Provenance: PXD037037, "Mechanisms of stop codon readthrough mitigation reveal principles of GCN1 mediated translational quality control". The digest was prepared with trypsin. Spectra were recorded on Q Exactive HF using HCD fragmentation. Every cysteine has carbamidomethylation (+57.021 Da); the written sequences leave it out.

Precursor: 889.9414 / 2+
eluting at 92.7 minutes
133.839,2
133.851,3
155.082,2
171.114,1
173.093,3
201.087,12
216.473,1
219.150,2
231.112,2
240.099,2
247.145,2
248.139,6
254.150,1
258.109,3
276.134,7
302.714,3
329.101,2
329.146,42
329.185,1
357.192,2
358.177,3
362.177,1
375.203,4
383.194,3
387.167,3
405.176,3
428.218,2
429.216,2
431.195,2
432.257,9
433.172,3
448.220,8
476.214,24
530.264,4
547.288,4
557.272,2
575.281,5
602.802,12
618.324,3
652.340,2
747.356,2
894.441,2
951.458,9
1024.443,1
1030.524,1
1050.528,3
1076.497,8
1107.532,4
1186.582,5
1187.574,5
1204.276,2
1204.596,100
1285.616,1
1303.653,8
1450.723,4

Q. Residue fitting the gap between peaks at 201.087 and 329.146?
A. For a gap of 128.059, the match is glutamine (Q), with residue mass 128.059.

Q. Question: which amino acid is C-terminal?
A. K = lysine.

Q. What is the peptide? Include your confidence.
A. AEQFVPGVGFEADREK
Match confidence: very strong, 99%

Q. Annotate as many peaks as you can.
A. 155.082 (internal PG), 173.093 (a2), 201.087 (b2), 219.150 (internal FV-CO), 240.099 (internal EQ-H2O), 247.145 (internal FV), 248.139 (internal QF-CO), 254.150 (internal VPG), 258.109 (internal EQ), 276.134 (internal QF), 329.146 (b3), 375.203 (internal QFV), 387.167 (internal EQF-H2O), 405.176 (internal EQF), 432.257 (y3), 448.220 (a4), 476.214 (b4), 530.264 (y4-NH3), 547.288 (y4), 557.272 (b5-H2O), 575.281 (b5), 602.802 (y11++), 618.324 (y5), 652.340 (y12++), 747.356 (y6), 894.441 (y7), 951.458 (y8), 1050.528 (y9), 1107.532 (y10), 1186.582 (y11-H2O), 1187.574 (y11-NH3), 1204.596 (y11), 1303.653 (y12), 1450.723 (y13)